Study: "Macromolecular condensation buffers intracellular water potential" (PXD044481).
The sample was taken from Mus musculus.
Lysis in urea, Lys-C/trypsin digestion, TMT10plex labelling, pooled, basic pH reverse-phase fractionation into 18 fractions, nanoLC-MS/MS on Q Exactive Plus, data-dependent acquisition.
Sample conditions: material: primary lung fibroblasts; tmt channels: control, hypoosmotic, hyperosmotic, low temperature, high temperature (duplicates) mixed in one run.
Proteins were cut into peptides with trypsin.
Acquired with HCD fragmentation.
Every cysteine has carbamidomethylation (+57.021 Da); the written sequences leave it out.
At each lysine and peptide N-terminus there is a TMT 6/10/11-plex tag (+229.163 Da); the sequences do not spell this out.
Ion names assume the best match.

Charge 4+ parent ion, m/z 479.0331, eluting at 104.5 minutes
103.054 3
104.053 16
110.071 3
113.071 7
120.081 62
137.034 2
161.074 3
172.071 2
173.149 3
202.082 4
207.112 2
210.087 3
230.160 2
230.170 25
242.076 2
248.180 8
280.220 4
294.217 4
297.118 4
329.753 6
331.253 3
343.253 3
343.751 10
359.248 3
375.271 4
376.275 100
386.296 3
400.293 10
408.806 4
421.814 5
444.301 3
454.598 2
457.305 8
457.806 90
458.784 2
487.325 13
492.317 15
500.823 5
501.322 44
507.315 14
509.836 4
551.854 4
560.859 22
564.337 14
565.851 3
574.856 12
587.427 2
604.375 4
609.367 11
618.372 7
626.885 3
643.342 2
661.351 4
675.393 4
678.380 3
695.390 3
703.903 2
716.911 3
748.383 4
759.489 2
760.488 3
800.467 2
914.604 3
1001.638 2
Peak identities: imm(M) at 104.053, imm(F) at 120.081, int(NG) at 172.071, int(SN) at 202.082, tag ion at 230.170, b1 2+ at 294.217, b2 2+ at 343.751, y1-NH3 at 359.248, y1 at 376.275, b3 2+ at 400.293, b4 2+ at 457.806, b5-H2O 2+ at 492.317, b5 2+ at 501.322, y2 at 507.315, y3 at 564.337, b6-H2O 2+ at 565.851, b6 2+ at 574.856, b1 at 587.427, b7-H2O 2+ at 609.367, b7 2+ at 618.372, y4-NH3 at 661.351, b8 2+ at 675.393, y4 at 678.380, b9-NH3 2+ at 695.390, b9 2+ at 703.903, y5-NH3 at 748.383, b4 at 914.604, b5 at 1001.638
Best match: KVLDSFSNGMK
Confidence: 0.99
Elemental formula: C77[13C]12H148N17[15N]3O23S
Monoisotopic mass: 1912.1061 Da
Precursor mass error: -1.4 ppm
Intensity explained: 75%
Bonds covered: 10 of 10
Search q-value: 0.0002
Source protein: Hemoglobin subunit beta (HBB, P02070)
Position in protein: 65-75
Taxon: Bos taurus
Precursor neutral mass: 1912.103 Da
Order not shown by the fragments: none